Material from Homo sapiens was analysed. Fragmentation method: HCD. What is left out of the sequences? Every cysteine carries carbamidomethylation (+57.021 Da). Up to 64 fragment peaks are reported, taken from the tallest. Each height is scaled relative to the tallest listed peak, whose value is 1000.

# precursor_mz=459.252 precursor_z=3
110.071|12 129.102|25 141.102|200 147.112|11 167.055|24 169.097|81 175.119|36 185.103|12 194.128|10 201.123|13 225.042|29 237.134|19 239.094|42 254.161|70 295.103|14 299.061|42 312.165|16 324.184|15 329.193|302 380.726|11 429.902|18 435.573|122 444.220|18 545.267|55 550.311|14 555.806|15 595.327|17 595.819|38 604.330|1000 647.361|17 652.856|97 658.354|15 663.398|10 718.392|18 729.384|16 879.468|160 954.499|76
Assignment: APPRPQALTDGPR - 0.99
Modifications: none | Formula: C59H98N20O18 | Taxon: Homo sapiens | Observed mass: 1374.734 Da | Order taken from the database: P5-Q6, G11-P12
Annotated peaks: y1 at 175.119; y3 at 329.193; y4 at 444.220; y5 at 545.267; y6 at 658.354; y7 at 729.384; y9 at 954.499; y10^2+ at 555.806; y11^2+ at 604.330; y12^2+ at 652.856; y12^3+ at 435.573; b2 at 169.097; b6 at 647.361; b6^2+ at 324.184; b7 at 718.392; y2-H2O at 254.161; y3-NH3 at 312.165; y11-H2O^2+ at 595.327; y11-NH3^2+ at 595.819; a2 at 141.102; internal-PRPQA at 550.311